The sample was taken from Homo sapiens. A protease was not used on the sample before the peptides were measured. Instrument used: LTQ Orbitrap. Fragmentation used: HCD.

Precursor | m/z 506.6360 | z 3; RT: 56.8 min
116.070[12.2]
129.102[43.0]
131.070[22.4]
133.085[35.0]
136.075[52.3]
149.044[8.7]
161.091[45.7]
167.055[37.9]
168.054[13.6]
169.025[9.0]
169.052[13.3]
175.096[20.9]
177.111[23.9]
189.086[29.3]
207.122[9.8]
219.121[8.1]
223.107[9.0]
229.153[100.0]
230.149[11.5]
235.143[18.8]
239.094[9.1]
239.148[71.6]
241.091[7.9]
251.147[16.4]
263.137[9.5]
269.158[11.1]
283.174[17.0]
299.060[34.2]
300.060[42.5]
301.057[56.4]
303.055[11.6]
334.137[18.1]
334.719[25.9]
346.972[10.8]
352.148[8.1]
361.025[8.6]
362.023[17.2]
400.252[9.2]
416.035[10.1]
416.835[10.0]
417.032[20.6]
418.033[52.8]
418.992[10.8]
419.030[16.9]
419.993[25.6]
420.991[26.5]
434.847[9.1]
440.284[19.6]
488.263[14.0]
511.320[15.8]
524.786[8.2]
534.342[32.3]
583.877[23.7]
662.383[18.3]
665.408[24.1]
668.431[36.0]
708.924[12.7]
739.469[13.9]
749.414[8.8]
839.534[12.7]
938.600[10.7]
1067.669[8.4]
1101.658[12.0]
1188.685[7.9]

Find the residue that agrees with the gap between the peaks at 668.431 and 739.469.
With a residue mass of 71.037, alanine (A) matches the gap of 71.038.

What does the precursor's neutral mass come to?
The m/z less the proton mass (1.00728), all multiplied by 3, is 1516.886 Da.

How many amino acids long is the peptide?
The peptide has 14 residues.

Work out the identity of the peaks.
229.15 [y2]; 668.43 [y6]; 334.72 [y6^2+]; 739.47 [y7]; 1067.67 [y10]; 534.34 [y10^2+]; 583.88 [y11^2+]; 665.41 [y12^2+]; 708.92 [y13^2+]; 189.09 [b2]; 352.15 [b3]; 440.28 [y4-18]; 334.14 [b3-18]; 161.09 [a2]; 400.25 [SLKA internal]; 136.08 [imm(Y)]

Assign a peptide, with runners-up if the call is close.
TSYVSLKAPLTKPL (0.99)

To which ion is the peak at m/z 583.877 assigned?
m/z 583.877: y11^2+, the last 11 residues (VSLKAPLTKPL), charge 2+.

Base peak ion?
The peak at m/z 229.153 is assigned to y2, which represents the last 2 residues (PL), charge 1+.

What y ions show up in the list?
y2, y6, y7, y10, y11, y12 and y13.

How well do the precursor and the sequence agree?
Compared with the calculated m/z (506.6361), the error amounts to -0.2 ppm.